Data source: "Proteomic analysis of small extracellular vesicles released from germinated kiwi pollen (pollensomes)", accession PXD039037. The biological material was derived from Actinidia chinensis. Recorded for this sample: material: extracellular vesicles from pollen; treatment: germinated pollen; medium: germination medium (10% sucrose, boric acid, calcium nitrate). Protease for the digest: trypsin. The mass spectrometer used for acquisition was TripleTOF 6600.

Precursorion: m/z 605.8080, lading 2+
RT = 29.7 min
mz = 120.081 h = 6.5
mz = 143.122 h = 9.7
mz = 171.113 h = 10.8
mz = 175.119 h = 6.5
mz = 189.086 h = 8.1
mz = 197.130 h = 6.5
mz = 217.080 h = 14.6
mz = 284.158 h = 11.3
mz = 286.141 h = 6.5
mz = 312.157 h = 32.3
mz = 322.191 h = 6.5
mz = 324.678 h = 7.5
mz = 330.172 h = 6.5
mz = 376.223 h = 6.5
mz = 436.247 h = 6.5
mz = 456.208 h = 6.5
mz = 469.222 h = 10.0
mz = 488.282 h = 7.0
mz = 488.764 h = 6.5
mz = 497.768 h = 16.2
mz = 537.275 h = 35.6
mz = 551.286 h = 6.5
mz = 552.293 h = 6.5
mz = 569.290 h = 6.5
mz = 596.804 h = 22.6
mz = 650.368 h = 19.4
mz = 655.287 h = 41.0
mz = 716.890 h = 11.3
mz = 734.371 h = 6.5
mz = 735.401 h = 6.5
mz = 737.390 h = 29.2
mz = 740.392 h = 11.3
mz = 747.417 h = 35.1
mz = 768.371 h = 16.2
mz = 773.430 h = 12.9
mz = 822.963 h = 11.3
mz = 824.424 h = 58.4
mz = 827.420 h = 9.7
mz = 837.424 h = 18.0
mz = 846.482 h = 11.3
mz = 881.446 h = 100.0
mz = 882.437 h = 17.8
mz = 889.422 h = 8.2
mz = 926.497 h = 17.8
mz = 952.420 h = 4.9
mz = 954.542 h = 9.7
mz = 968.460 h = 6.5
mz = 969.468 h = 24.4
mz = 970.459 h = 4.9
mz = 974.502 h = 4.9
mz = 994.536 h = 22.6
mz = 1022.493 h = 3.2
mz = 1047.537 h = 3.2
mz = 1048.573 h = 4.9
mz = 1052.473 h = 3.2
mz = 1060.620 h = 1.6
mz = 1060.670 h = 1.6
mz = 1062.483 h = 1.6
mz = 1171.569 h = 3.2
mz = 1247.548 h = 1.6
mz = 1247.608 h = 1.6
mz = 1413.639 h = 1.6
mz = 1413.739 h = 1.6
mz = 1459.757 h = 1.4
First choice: DTLGSSITNFR (prob. 99%)
Chemical formula: C51H83N15O19
Monoisotopic mass: 1209.5990 Da
Mass error: +2.0 ppm
Cleavages seen: 8 of 10
Order not fixed by the main ion series: D1-T2, T8-N9
Assigned peaks:
y_1: 175.12
y_2: 322.19
y_4: 537.28
y_5: 650.37
y_6: 737.39
y_7: 824.42
y_8: 881.45
y_9: 994.54
y_9^2+: 497.77
b_2: 217.08
b_3: 330.17
b_9: 889.42
y_9-H2O^2+: 488.76
b_3-H2O: 312.16
b_5-H2O: 456.21
a_2: 189.09
parent-H2O^2+: 596.80
int. LG: 171.11
F immonium: 120.08